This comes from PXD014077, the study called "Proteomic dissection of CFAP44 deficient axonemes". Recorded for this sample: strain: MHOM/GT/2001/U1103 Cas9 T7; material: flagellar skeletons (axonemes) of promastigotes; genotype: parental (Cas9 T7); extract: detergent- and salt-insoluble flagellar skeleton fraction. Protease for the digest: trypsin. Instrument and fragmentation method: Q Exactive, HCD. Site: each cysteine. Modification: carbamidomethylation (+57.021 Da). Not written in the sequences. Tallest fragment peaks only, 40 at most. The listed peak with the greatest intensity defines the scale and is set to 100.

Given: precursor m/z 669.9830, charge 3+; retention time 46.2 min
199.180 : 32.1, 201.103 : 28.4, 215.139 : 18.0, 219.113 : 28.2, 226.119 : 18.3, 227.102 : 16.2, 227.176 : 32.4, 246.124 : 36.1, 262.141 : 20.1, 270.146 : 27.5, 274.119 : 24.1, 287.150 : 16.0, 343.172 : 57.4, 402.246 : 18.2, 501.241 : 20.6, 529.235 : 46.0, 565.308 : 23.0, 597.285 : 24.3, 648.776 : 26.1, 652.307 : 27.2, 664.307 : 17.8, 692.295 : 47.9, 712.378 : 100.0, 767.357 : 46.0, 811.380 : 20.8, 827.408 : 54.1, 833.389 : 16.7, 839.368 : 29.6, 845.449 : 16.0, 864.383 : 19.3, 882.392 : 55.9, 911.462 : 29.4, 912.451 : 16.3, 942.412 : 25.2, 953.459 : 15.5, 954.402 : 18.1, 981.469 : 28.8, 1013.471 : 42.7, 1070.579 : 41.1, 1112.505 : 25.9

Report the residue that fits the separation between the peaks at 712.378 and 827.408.
Measured gap 115.030 versus residue mass 115.027: a match to aspartate (D).

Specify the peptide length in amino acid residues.
17 residues in total.

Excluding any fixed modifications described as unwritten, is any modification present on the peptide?
No, nothing to report.

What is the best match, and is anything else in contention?
RADGEYFRADDFYVGAR (confident)

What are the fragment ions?
712.378: y6 | 343.172: b3 | 882.392: y15-17^2 | 827.408: y7 | 692.295: b6 | 529.235: b5 | 1013.471: y9 | 839.368: b7 | 648.776: b11^2 | 565.308: y5 | 501.241: a5 | 402.246: y4 | 664.307: precursor-17^3 | 833.389: y14^2